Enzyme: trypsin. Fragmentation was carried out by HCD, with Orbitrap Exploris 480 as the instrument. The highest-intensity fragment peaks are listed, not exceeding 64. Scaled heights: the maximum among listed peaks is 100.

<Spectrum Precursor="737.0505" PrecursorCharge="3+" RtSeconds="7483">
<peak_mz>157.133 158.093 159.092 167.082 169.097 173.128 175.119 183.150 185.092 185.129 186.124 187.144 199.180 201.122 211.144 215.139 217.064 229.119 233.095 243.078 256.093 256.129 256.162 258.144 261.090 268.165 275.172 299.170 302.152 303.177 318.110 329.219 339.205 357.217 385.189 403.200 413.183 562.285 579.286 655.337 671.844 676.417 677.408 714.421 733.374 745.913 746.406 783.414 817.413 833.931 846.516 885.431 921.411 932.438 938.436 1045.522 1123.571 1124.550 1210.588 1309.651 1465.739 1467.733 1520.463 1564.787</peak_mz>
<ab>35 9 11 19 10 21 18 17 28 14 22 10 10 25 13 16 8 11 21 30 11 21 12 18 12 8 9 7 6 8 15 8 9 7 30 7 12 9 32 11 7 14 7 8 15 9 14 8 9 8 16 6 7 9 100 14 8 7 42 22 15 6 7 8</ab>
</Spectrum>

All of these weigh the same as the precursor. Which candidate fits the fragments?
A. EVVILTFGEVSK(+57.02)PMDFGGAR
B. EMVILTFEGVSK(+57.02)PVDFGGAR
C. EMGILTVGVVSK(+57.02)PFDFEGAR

Which one? C, EMGILTVGVVSK(+57.02)PFDFEGAR.

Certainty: 90%
Fragment ions:
158.093 y1-17
173.128 internal TV-28
175.119 y1
187.144 internal LT-28
201.122 internal TV
215.139 internal LT
233.095 a2
243.078 b2-18
258.144 internal TVG
261.090 b2
302.152 internal MGI
303.177 y3
318.110 b3
413.183 b4-18
562.285 y9^2
579.286 y5
655.337 y11^2
733.374 y13^2
783.414 b8-18
921.411 y8-17
938.436 y8
1210.588 y10
1309.651 y11
1465.739 y13
1564.787 y14